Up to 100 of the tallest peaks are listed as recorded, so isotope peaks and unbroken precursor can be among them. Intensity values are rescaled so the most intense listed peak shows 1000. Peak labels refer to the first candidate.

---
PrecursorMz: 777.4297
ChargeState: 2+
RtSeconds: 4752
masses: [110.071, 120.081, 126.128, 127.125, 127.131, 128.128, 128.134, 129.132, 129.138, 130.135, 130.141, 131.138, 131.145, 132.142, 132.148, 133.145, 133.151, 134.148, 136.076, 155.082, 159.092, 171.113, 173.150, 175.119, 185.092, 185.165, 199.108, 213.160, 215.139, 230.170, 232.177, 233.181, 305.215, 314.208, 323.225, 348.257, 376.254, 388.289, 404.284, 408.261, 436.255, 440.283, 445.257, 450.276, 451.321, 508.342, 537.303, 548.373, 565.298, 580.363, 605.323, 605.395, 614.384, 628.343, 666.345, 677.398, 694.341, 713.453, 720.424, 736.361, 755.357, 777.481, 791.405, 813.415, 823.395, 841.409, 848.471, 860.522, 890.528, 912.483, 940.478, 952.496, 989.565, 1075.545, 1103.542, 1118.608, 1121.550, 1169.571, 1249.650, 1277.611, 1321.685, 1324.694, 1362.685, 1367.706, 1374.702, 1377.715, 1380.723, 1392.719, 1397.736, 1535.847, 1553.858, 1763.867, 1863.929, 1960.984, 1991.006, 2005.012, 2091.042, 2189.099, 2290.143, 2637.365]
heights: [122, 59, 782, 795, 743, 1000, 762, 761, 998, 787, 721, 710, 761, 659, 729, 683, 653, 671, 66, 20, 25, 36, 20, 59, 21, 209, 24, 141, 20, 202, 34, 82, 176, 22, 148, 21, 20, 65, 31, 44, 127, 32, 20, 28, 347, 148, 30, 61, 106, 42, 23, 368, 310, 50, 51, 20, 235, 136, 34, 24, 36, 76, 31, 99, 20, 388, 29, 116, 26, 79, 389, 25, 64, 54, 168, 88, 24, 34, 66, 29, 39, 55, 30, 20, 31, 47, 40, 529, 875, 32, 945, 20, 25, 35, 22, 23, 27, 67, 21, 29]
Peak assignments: 120.081 F immonium, 126.128 reporter ion, 127.125 reporter ion, 127.131 reporter ion, 128.128 reporter ion, 128.134 reporter ion, 129.132 reporter ion, 129.138 reporter ion, 130.135 reporter ion, 130.141 reporter ion, 131.138 reporter ion, 131.145 reporter ion, 132.142 reporter ion, 132.148 reporter ion, 133.145 reporter ion, 133.151 reporter ion, 134.148 reporter ion, 136.076 Y immonium, 305.215 whole tag, 408.261 a(1), 436.255 b(1), 451.321 y(1), 537.303 a(2), 565.298 b(2), 614.384 y(2), 666.345 a(3), 694.341 b(3), 713.453 y(3), 813.415 a(4), 823.395 b(4)-H2O, 841.409 b(4), 860.522 y(4), 912.483 a(5), 940.478 b(5), 989.565 y(5), 1075.545 a(6), 1103.542 b(6), 1118.608 y(6), 1553.858 prec
Putative IDs:
1. (tmtpro)-MEEFVYK(tmtpro): firm, 99%
Formula: C60[13C]14H114N10[15N]4O19S
Precursor mass error: -0.5 ppm
Explained intensity: 78%
Cleavages seen: 6 of 6
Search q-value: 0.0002
Protein: Adiponectin receptor 1 (Adipor1, Q6P746)
Protein positions: 80-86
Protein's organism: Rattus norvegicus
Measured neutral mass: 1552.845 Da

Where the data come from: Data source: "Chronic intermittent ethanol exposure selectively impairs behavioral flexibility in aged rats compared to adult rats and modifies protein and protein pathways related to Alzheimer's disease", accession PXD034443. Organism: Rattus norvegicus. Experimental condition: material: hippocampus; time: young adult (8 weeks old at start); tmt mix: ethanol gavage and water gavage rats; fraction: 3. Enzymatic digestion was performed using trypsin. Which instrument? Q Exactive HF.